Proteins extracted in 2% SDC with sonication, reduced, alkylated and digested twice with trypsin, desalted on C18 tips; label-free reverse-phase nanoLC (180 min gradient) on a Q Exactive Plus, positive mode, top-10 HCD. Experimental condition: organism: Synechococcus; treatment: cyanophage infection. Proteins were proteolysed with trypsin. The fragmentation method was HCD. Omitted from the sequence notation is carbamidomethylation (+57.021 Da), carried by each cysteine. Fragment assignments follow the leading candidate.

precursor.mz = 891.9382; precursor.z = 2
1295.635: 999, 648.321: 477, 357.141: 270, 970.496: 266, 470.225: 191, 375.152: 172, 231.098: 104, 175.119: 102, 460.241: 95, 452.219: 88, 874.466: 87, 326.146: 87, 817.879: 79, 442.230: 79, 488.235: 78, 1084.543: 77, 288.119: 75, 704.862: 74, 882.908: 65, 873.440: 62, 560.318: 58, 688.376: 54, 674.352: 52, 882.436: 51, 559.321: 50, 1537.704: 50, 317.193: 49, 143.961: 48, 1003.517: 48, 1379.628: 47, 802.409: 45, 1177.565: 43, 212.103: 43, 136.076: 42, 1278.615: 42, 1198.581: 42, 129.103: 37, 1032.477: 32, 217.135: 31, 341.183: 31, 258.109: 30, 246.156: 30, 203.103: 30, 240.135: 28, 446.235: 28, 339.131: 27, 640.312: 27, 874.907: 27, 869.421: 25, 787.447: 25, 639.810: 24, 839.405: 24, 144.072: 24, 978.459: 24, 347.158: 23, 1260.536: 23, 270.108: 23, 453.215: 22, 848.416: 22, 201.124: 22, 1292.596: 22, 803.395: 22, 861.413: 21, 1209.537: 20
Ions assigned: y_1 (175.119); y_2 (246.156); y_3 (317.193); y_4 (446.235); y_5 (559.321); y_6 (674.352); y_7 (802.409); y_8 (873.440); y_9 (970.496); y_10 (1084.543); y_11 (1198.581); y_12 (1295.635); y_12 2+ (648.321); y_13 2+ (704.862); b_2 (231.098); b_3 (288.119); b_4 (375.152); b_5 (488.235); b_15 (1537.704); y_12-NH3 (1278.615); y_12-NH3 2+ (639.810); b_3-H2O (270.108); b_4-H2O (357.141); b_5-H2O (470.225); a_2 (203.103); a_4 (347.158); a_5 (460.241); SI internal (201.124); PN internal (212.103); PNN internal (326.146); y_12-NH3 2+ isotope (640.312)
Rank 1: TEGSIPNNPAQDLEAAR
P(correct): 0.99
Modified residues: none
Precursor mass error: +4.2 ppm
Cleavages seen: 15 of 16
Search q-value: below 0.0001
Measured neutral mass: 1781.862 Da